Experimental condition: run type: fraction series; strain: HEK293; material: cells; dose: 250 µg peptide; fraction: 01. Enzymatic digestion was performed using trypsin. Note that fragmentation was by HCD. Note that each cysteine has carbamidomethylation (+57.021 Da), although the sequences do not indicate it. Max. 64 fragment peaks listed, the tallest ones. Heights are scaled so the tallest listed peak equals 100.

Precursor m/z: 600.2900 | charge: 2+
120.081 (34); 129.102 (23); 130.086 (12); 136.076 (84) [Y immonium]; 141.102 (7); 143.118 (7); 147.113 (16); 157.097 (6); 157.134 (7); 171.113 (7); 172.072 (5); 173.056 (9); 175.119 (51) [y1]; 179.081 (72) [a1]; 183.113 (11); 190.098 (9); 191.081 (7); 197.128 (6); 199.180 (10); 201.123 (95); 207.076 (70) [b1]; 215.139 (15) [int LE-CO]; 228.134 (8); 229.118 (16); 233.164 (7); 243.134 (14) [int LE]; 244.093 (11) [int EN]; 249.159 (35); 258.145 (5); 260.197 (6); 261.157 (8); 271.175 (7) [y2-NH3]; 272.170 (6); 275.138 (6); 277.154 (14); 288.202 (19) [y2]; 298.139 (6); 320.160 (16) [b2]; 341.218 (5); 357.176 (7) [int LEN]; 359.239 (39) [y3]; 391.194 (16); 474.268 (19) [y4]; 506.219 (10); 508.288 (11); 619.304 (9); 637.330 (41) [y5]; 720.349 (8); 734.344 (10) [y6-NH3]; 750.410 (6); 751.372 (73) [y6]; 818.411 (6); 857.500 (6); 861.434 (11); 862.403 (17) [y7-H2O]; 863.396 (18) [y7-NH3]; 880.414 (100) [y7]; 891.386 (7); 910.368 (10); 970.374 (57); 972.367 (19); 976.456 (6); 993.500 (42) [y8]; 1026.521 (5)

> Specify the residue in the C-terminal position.
R, that is, arginine.

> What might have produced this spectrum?
(+43.01)-YLENYDAIR (confidence 90%)